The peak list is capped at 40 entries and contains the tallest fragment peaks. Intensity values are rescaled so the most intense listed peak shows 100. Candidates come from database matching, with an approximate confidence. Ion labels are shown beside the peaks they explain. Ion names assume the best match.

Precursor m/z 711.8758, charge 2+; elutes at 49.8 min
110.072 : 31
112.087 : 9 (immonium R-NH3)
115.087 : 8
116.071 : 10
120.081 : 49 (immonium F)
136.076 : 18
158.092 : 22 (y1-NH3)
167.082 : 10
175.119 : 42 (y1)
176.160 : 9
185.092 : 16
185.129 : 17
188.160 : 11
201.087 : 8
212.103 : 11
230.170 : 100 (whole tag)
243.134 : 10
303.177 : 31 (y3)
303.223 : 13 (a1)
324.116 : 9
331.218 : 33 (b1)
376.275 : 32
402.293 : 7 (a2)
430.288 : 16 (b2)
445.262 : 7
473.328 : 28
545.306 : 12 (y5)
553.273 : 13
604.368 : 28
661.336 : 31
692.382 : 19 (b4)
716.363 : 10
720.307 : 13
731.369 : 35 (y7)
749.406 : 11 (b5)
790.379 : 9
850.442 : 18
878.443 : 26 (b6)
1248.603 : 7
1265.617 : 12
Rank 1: [TMT6plex]-TVFDGELEAGR
Chance of being right: 99%
PTMs: a TMT 6/10/11-plex tag on the N-terminus | Molecular formula: C59[13C]4H100N15[15N]O21 | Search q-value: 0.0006 | Precursor neutral mass: 1421.737 Da | Specificity: one end was not made by the enzyme

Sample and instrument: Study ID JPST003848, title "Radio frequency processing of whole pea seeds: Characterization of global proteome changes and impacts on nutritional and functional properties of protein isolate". Sample species: Lathyrus oleraceus subsp. oleraceus. Sample details: material: seed protein isolate. Proteolysis: trypsin. MS instrument: Q Exactive | fragmentation: HCD.